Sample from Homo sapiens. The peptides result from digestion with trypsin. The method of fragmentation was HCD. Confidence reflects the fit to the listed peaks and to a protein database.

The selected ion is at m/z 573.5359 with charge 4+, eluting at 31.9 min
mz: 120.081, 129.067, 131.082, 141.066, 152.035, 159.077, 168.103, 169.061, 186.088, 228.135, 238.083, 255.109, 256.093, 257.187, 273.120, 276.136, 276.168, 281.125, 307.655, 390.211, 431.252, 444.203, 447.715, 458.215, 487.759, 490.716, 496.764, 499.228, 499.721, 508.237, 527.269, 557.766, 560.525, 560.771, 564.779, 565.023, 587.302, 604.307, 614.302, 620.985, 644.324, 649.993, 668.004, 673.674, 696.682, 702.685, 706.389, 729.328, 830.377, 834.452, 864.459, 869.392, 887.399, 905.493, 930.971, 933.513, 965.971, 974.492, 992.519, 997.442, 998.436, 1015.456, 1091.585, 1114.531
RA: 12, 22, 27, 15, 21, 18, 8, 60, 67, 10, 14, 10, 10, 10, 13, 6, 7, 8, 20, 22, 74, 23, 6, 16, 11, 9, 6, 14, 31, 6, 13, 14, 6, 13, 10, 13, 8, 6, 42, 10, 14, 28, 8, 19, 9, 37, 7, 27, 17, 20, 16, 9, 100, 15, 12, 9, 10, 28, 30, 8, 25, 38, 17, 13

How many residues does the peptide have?
Number of residues: 21.

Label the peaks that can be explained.
276.168 is y2; 390.211 is y3; 527.269 is y4; 614.302 is y5; 307.655 is y5^2+; 729.328 is y6; 830.377 is y7; 887.399 is y8; 444.203 is y8^2+; 1015.456 is y9; 508.237 is y9^2+; 1114.531 is y10; 557.766 is y10^2+; 587.302 is y15^3+; 930.971 is y16^2+; 620.985 is y16^3+; 974.492 is y17^2+; 649.993 is y17^3+; 673.674 is y18^3+; 702.685 is y19^3+; 186.088 is b2; 273.120 is b3; 869.392 is y8-18; 997.442 is y9-18; 998.436 is y9-17; 499.228 is y9-18^2+; 499.721 is y9-17^2+; 965.971 is y17-17^2+; 169.061 is b2-17; 255.109 is b3-18; 256.093 is b3-17; 131.082 is internal SA-28; 141.066 is internal SA-18; 159.077 is internal SA; 228.135 is internal QV; 276.136 is internal FQ; 120.081 is Imm-F

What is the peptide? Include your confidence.
GQSASTTRLFQVQGTDSHNTR, probability 0.99

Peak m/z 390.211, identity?
Peak at m/z 390.211, assigned y3: the last 3 residues (NTR), charge 1+.

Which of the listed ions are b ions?
b2 and b3.

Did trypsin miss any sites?
The peptide has 1, after R8.